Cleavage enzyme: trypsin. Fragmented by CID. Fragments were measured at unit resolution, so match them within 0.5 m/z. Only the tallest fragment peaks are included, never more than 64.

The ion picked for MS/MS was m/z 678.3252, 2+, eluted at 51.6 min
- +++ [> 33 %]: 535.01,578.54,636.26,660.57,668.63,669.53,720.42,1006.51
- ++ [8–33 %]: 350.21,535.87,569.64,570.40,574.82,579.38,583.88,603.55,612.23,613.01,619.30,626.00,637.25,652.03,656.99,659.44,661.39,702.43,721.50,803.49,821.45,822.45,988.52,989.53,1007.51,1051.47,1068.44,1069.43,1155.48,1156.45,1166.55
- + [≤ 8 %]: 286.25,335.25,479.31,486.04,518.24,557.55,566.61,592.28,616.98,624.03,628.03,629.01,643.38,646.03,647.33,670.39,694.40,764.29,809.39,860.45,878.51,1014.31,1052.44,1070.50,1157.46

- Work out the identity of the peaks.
  350.21 (y3) | 535.01 (y5) | 636.26 (y6) | 764.29 (y7) | 1014.31 (y9) | 479.31 (b4) | 592.28 (b5) | 720.42 (b6) | 821.45 (b7) | 878.51 (b8) | 1006.51 (b9) | 1166.55 (b10) | 583.88 (b10(2+)) | 518.24 (y5-NH3) | 619.30 (y6-NH3) | 702.43 (b6-H2O) | 803.49 (b7-H2O) | 988.52 (b9-H2O) | 669.53 (parent-H2O(2+)) | 535.87 (y5 isotope) | 637.25 (y6 isotope) | 721.50 (b6 isotope) | 822.45 (b7 isotope) | 1007.51 (b9 isotope)

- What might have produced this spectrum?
  EIVHLQTGQC[Carbamidomethyl]GN
Assignment confidence: firm, 99%

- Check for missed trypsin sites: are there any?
  The peptide contains none.

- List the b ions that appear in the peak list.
  b4, b5, b6, b7, b8, b9 and b10.